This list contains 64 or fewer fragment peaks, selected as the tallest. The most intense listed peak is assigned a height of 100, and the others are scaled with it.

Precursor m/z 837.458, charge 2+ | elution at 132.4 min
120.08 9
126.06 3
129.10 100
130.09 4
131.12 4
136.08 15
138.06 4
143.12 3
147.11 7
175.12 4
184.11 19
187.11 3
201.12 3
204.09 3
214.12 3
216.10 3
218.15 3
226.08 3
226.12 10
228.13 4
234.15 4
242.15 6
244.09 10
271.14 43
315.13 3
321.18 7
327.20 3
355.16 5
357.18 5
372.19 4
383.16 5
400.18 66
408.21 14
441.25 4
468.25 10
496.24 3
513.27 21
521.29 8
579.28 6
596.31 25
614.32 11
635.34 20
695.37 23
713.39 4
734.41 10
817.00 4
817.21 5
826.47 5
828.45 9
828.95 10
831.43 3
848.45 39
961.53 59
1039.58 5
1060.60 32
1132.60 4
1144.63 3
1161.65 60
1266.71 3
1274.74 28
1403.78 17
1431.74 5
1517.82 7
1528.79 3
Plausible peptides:
1. (+57.02)-VNELTVINVNLSSSK [probable, 85%]
PTMs: carbamidomethylation on the N-terminus
Elemental formula: C71H124N20O26
Explained intensity: 84%
Bond coverage: 14 of 14
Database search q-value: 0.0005
Measured neutral mass: 1672.901 Da
Order not fixed by the main ion series: none
Assigned peaks: {"a1": 129.10, "b3": 400.18, "y11": 1161.65, "y9": 961.53, "b2": 271.14, "y8": 848.45, "y10": 1060.60, "y12": 1274.74, "b5-H2O": 596.31, "b6-H2O": 695.37, "b4": 513.27, "y6": 635.34, "y13": 1403.78, "y4": 408.21, "b5": 614.32, "y7": 734.41, "internal-NE": 244.09, "prec-NH3^2": 828.95, "prec-H2O^2": 828.45, "y5": 521.29, "y14": 1517.82, "y1": 147.11, "y3": 321.18, "b7": 826.47, "b9": 1039.58, "b3-NH3": 383.16, "internal-NEL": 357.18, "b6": 713.39, "a3": 372.19, "y1-NH3": 130.09, "internal-IN": 228.13, "y2": 234.15, "internal-INVN": 441.25, "internal-NV": 214.12, "internal-TV": 201.12, "y8-NH3": 831.43, "b11": 1266.71, "internal-VIN": 327.20, "internal-NE-H2O": 226.08, "internal-NE-CO": 216.10, "b4-NH3": 496.24, "y11-NH3": 1144.63}

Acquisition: Species of origin: Bombyx mori. Sample conditions: extract: HILIC glycopeptide enrichment, trypsin in-solution digest. Peptides were produced with trypsin as the protease. The spectra come from Q Exactive HF, and fragmentation was by HCD.